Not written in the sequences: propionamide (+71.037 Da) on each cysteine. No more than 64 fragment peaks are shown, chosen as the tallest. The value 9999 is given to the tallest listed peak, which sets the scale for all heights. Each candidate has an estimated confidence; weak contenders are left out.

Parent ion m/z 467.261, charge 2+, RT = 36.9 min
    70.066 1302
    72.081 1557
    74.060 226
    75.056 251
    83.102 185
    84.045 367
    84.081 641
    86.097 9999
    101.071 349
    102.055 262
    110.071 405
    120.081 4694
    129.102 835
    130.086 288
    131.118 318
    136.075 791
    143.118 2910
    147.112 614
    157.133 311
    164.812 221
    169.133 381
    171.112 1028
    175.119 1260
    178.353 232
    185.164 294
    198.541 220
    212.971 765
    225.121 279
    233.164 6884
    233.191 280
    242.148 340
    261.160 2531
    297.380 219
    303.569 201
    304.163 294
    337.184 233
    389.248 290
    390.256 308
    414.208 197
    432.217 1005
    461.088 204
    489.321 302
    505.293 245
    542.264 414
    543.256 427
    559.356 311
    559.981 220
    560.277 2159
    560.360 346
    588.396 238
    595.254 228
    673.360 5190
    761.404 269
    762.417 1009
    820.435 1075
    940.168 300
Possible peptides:
* LFLQQER [99%]
Modifications: none; Formula: C42H68N12O12; Theoretical neutral mass: 932.5080 Da; Explained intensity: 66%; Cleavages seen: 6 of 6; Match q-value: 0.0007; Protein match: Factor VIII intron 22 protein (LOC617475, A0AAA9TK28); Position in protein: 95-101; Neutral mass: 932.507 Da; Order not fixed by the main ion series: none
Labelled peaks: 84.05 imm. E-H2O; 86.10 imm. L/I; 101.07 imm. Q; 102.06 imm. E; 120.08 imm. F; 175.12 y1; 233.16 a2; 242.15 LQ internal; 261.16 b2; 304.16 y2; 337.18 y5^2; 414.21 y3-H2O; 432.22 y3; 542.26 y4-H2O; 543.26 y4-NH3; 560.28 y4; 673.36 y5; 820.44 y6

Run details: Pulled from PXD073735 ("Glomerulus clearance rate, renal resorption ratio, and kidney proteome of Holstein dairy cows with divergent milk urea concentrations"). Derived from Bos taurus. Sample conditions: strain: German Holstein; material: kidney cortex and medulla; medium: total mixed ration, 15% crude protein. Proteins were proteolysed with trypsin. The data come from Q Exactive HF.